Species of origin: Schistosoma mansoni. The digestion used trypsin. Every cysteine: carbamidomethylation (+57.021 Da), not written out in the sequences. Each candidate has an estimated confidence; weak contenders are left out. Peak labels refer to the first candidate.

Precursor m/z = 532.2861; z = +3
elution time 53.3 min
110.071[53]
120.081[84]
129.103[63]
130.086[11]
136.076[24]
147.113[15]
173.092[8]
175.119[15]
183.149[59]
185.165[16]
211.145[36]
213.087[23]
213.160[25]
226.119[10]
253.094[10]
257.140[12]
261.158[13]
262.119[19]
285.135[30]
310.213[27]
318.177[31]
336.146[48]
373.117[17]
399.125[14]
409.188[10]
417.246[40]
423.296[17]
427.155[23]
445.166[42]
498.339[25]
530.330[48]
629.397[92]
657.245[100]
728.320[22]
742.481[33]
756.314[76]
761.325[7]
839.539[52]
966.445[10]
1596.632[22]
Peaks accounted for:
| m/z | ion |
|---|---|
| 147.113 | y1 |
| 261.158 | y2 |
| 318.177 | y3 |
| 417.246 | y4 |
| 530.330 | y5 |
| 629.397 | y6 |
| 742.481 | y7 |
| 839.539 | y8 |
| 285.135 | b2 |
| 445.166 | b3 |
| 657.245 | b5 |
| 756.314 | b6 |
| 966.445 | b8 |
| 129.103 | y1-H2O |
| 130.086 | y1-NH3 |
| 427.155 | b3-H2O |
| 257.140 | a2 |
| 728.320 | a6 |
| 183.149 | int PI-CO |
| 185.165 | int IV-CO |
| 211.145 | int PI |
| 213.087 | int PD |
| 213.160 | int IV |
| 310.213 | int VPI |
| 373.117 | int CPD |
| 423.296 | int PIVL |
| 110.071 | imm(H) |
| 120.081 | imm(F) |
Top hit: HFCPDVPIVLVGNK
Confidence: high
Modifications: only the fixed ones; Neutral mass: 1593.836 Da